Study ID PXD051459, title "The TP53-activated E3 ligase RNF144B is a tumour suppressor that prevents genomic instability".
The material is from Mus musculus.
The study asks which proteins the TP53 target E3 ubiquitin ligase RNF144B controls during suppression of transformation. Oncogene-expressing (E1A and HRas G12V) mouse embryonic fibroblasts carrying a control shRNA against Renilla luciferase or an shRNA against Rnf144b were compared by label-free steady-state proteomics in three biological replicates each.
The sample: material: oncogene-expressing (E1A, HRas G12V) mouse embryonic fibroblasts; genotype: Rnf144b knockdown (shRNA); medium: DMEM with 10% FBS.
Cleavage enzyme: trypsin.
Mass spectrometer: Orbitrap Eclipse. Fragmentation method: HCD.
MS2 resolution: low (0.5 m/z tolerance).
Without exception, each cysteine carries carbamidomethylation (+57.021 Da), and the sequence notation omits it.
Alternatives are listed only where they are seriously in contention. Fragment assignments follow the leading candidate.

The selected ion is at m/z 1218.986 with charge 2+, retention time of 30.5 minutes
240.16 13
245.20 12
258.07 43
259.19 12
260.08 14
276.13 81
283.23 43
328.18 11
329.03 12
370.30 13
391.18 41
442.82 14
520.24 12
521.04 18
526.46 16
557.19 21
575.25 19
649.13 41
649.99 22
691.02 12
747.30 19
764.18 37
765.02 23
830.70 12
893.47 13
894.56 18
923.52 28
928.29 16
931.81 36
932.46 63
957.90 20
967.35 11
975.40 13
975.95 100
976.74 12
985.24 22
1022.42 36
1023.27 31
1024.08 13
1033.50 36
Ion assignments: 276.13 (y2 +EK); 391.18 (y3 +D); 520.24 (y4 +E); 649.13 (y5 +E); 764.18 (y6 +D); 893.47 (y7 +E); 1022.42 (y8 +E); 931.81 (y16(2+)); 975.40 (y17(2+) +S); 260.08 (b3 +N[Deamidated]GS); 575.25 (b6 +LDS); 985.24 (b10); 747.30 (y6-NH3); 557.19 (b6-H2O); 967.35 (b10-H2O); 649.99 (y5 isotope); 765.02 (y6 isotope)
Rank 1: N[Deamidated]GSLDSPGKQDAEDEEDEEDEK (fair, 80%)